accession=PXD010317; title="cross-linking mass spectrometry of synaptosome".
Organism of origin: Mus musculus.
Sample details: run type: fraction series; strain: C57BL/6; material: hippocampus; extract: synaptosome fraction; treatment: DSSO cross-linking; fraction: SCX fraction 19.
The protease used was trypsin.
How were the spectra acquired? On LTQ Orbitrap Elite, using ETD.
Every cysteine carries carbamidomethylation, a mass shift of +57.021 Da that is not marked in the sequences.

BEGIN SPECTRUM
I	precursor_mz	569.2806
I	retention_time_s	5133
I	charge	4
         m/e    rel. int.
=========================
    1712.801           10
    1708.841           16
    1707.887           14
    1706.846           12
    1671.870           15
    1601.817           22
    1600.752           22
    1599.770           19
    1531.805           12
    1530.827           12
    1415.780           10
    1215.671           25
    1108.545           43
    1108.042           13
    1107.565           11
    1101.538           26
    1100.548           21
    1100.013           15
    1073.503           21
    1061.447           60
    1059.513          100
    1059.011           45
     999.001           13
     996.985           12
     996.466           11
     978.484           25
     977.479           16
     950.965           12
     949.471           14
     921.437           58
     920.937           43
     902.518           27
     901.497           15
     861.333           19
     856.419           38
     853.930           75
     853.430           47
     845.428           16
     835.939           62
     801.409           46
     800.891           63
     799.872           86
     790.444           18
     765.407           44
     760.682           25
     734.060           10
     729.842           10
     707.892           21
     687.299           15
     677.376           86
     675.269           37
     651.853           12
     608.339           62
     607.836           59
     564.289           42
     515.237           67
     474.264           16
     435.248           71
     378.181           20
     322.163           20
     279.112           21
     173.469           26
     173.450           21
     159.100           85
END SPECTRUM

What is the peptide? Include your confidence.
* NM(+15.99)VHCADLSNPTKPLELYR [almost certain, 99%]

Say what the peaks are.
| m/z | ion |
|---|---|
| 1059.513 | c18++ 13C |
| 677.376 | z5 |
| 799.872 | c14++ |
| 159.100 | z1 |
| 435.248 | z3 |
| 515.237 | c4 |
| 608.339 | z10++ 13C |
| 1061.447 | c9 |
| 607.836 | z10++ |
| 921.437 | c16++ 13C |
| 1059.011 | c18++ |
| 765.407 | z13++ |
| 920.937 | c16++ |
| 564.289 | z4 |
| 856.419 | c15++ |
| 675.269 | c5 |
| 902.518 | z7 |
| 1215.671 | z10+H |
| 707.892 | z12++ |
| 279.112 | c2 |
| 378.181 | c3 |
| 322.163 | z2 |
| 861.333 | c7 |
| 790.444 | y6 |
| 977.479 | c17++ |
| 687.299 | c12++ |
| 949.471 | z16++ |
| 999.001 | z17++ |
| 1415.780 | z12+H |